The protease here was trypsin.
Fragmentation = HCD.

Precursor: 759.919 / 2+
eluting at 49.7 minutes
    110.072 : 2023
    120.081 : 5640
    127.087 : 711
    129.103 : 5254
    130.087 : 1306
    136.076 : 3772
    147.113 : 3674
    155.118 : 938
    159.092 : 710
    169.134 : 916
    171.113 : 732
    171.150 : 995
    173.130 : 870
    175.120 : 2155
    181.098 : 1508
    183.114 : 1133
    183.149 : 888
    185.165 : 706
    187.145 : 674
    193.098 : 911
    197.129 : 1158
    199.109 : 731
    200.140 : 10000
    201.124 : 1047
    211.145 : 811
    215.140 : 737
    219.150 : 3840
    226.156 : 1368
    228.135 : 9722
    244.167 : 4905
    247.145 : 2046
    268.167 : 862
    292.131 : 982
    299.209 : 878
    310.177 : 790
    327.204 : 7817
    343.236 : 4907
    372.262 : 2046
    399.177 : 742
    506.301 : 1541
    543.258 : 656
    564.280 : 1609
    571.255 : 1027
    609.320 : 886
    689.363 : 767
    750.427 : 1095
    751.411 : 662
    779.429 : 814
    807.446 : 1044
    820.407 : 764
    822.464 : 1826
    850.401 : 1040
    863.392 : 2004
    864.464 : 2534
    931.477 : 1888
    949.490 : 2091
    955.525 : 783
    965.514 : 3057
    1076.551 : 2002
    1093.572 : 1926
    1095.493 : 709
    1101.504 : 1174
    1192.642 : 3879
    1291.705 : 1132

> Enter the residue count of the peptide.
14 residues long.

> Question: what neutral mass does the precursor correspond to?
Subtract 1.00728 from the m/z and multiply the result by 2: 1517.823 Da.

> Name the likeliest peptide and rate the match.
{"NLVVQTGGPFYPVK": "very strong"}

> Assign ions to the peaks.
{"F immonium": 120.08, "y1-18": 129.10, "y1-17": 130.09, "Y immonium": 136.08, "y1": 147.11, "int PV-28": 169.13, "int PV": 197.13, "a2": 200.14, "b2": 228.14, "a3": 299.21, "b3-17": 310.18, "b3": 327.20, "y3": 343.24, "y4": 506.30, "y6": 750.43, "prec-17^2": 751.41, "y7": 807.45, "y8": 864.46, "y9": 965.51, "y10-17": 1076.55, "y10": 1093.57, "y11": 1192.64, "y12": 1291.71}

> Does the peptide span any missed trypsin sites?
There are none.